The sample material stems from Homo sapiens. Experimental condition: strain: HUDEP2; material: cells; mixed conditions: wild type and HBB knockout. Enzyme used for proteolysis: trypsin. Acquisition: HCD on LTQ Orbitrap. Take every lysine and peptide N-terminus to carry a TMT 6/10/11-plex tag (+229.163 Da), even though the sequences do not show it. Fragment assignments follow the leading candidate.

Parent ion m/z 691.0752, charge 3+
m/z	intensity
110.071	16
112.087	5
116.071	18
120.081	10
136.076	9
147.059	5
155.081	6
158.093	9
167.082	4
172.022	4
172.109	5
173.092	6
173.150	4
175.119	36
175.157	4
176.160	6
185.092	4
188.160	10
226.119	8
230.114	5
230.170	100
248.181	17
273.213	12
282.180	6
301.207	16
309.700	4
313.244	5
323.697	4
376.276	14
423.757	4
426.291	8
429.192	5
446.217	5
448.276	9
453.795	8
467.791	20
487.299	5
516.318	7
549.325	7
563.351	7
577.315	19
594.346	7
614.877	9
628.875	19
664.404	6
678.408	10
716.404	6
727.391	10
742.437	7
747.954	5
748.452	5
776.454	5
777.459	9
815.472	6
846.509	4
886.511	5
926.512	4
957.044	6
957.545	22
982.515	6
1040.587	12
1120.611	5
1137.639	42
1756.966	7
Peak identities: {"175.119": "y1", "487.299": "y4", "716.404": "y6", "815.472": "y7", "1040.587": "y9", "1137.639": "y10", "747.954": "y11^2", "301.207": "b1", "448.276": "b2", "577.315": "b3", "467.791": "b4^2", "516.318": "b5^2", "628.875": "b7^2", "678.408": "b8^2", "742.437": "b9^2", "158.093": "y1-NH3", "926.512": "y8-NH3", "1120.611": "y10-NH3", "273.213": "a1", "549.325": "a3", "112.087": "Imm-R-NH3", "120.081": "Imm-F", "230.170": "tag ion", "748.452": "y11^2 iso1"}
Candidate sequences:
1) AFEKPPQVQTQALR [confident]
Elemental formula: C88[13C]8H157N23[15N]2O25
Intensity explained: 56%
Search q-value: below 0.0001
Order not fixed by the main ion series: P6-Q7, Q11-L13